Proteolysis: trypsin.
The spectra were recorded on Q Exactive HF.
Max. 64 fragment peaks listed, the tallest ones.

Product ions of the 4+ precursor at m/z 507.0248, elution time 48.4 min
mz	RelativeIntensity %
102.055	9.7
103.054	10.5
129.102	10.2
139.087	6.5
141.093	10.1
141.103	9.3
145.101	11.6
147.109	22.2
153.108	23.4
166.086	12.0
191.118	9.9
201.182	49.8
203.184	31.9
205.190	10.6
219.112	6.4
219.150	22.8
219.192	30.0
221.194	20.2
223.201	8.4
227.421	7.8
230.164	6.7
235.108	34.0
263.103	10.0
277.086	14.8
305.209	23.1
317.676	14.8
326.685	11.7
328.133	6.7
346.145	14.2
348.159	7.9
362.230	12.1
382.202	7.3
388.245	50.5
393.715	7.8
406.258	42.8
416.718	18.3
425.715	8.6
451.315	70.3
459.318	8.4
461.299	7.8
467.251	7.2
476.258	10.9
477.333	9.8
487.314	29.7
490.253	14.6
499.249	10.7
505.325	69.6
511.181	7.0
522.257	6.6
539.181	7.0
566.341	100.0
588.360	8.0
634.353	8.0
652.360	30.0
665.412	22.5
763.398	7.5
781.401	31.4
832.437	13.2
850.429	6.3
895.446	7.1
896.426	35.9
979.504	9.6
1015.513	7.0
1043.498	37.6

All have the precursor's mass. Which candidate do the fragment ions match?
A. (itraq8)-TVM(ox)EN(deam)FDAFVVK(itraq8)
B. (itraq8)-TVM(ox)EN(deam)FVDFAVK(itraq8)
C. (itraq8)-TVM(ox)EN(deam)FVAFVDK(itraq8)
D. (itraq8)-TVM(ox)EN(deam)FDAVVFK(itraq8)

Answer C: (itraq8)-TVM(ox)EN(deam)FVAFVDK(itraq8).

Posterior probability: 98%
Fragment annotation: 102.055: imm E, 191.118: AF-CO internal, 219.112: AF internal, 305.209: tag ion, 406.258: b1, 451.315: y1, 477.333: a2, 487.314: b2-H2O, 505.325: b2, 539.181: M(ox)EN(deam)F internal, 566.341: y2, 588.360: b3-CH4SO, 634.353: b3-H2O, 652.360: b3, 665.412: y3, 763.398: b4-H2O, 781.401: b4, 896.426: b5, 979.504: b6-CH4SO, 1043.498: b6